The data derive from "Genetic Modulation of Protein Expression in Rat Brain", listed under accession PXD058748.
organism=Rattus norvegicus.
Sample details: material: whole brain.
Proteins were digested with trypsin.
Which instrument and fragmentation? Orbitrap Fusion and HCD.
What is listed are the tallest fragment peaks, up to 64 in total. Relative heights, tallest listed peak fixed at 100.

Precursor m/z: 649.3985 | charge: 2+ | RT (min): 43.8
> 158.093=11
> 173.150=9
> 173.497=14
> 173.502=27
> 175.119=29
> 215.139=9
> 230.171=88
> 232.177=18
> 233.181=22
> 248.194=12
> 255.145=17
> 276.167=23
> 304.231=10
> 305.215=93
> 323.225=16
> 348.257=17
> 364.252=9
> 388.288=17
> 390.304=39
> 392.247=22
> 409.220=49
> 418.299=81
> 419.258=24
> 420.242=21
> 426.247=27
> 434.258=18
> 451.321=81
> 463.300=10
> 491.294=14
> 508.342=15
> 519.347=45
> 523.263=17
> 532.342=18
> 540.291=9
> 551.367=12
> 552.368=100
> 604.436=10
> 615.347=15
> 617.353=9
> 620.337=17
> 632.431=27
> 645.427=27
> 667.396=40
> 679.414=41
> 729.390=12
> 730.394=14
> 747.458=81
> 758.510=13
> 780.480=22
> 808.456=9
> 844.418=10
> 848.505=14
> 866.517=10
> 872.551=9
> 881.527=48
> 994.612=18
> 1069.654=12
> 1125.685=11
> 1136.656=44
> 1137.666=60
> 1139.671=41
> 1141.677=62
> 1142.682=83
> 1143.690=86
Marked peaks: 305.215 tag ion, 409.220 y4-NH3+, 175.119 y1+, 426.247 y4+, 645.427 b3+, 419.258 b1+, 532.342 b2+, 523.263 y5-NH3+, 255.145 y2-NH3+, 758.510 b4+, 158.093 y1-NH3+, 872.551 b5+, 540.291 y5+
Candidates, best first:
* [+304.2071]-NILLNPGPR - strong
Chemical formula: C52[13C]7H101N15[15N]2O15 | Protein's organism: Rattus norvegicus | Order taken from the database: P6-P8